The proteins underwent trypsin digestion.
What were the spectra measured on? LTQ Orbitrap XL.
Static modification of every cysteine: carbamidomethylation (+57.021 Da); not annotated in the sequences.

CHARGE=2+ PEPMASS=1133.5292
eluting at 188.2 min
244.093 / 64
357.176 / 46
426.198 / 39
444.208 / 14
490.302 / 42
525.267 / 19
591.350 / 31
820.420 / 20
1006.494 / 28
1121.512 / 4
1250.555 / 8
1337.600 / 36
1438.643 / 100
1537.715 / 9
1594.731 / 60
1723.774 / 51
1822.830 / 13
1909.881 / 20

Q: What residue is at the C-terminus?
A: Lysine (K).

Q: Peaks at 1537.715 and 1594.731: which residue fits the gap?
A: It works out to 57.016, which fits glycine (G) (residue mass 57.021).

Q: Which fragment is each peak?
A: 490.302 [y4], 591.350 [y5 +T], 820.420 [y8 +GGD], 1006.494 [y9 +W], 1337.600 [y12 +SED], 1438.643 [y13 +T], 1537.715 [y14 +V], 1594.731 [y15 +G], 1723.774 [y16 +E], 1909.881 [y18 +SV], 244.093 [b2 +NE], 357.176 [b3 +L], 444.208 [b4 +S], 426.198 [b4-H2O], 525.267 [b5-H2O]

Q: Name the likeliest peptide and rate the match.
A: NELSVEGVTSEDWGGDTPFVK (high)